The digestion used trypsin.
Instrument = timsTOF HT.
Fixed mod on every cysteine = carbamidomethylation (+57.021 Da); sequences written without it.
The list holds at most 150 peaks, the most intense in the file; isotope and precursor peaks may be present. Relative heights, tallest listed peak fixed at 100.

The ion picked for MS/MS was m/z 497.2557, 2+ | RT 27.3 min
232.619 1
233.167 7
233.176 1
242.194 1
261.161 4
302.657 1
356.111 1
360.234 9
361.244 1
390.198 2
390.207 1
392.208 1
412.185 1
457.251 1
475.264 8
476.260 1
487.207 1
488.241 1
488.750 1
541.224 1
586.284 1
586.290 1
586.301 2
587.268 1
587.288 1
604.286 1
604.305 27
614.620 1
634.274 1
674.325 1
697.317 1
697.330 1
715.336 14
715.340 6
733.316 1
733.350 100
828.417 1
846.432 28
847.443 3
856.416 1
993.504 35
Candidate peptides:
1. FLEEN[+0.9840]GKR | firm
Modified residues: deamidation on N5 | Chemical formula: C43H68N12O15 | Precursor mass error: +4.2 ppm | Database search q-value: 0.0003
Explained peaks: 233.167 [a2]; 261.161 [b2]; 302.657 [y5(2+)]; 360.234 [y3]; 390.198 [b3]; 457.251 [y4-18]; 475.264 [y4]; 487.207 [internal-LEEN[+0.9840]]; 488.241 [precursor-18(2+)]; 586.301 [y5-18]; 587.268 [y5-17]; 604.305 [y5]; 634.274 [b5]; 715.336 [y6-18]; 733.350 [y6]; 828.417 [y7-18]; 846.432 [y7]; 993.504 [precursor]